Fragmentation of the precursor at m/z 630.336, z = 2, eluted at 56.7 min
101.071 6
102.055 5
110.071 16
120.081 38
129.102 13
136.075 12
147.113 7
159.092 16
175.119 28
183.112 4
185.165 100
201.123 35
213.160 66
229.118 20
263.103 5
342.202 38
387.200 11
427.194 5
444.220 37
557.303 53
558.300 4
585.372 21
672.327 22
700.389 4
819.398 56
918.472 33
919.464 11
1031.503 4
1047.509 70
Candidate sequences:
#1 LVEVFDIGPDR [0.99]
Modifications: none
Elemental formula: C57H90N14O18
Calculated monoisotopic mass: 1258.6558 Da
Backbone bonds with an ion: 8 of 10
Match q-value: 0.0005
Order taken from the database: L1-V2, P9-D10
Assigned peaks: 102.055 [imm E], 120.081 [imm F], 175.119 [y1], 185.165 [a2], 201.123 [int. VE-CO], 213.160 [b2], 229.118 [int. VE], 263.103 [int. FD], 342.202 [b3], 387.200 [y3], 427.194 [y4-NH3], 444.220 [y4], 557.303 [y5], 672.327 [y6], 819.398 [y7], 918.472 [y8], 1047.509 [y9]

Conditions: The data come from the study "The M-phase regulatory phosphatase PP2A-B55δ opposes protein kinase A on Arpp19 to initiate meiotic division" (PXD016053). Sample: Xenopus laevis. The study asks which phosphatase dephosphorylates Arpp19 at serine 109 to release Xenopus oocytes from prophase arrest in response to progesterone, and identifies PP2A-B55δ. Proteomic analysis by LC-MS/MS was used in support of this work. Proteins were proteolysed with trypsin. Run on Q Exactive Plus.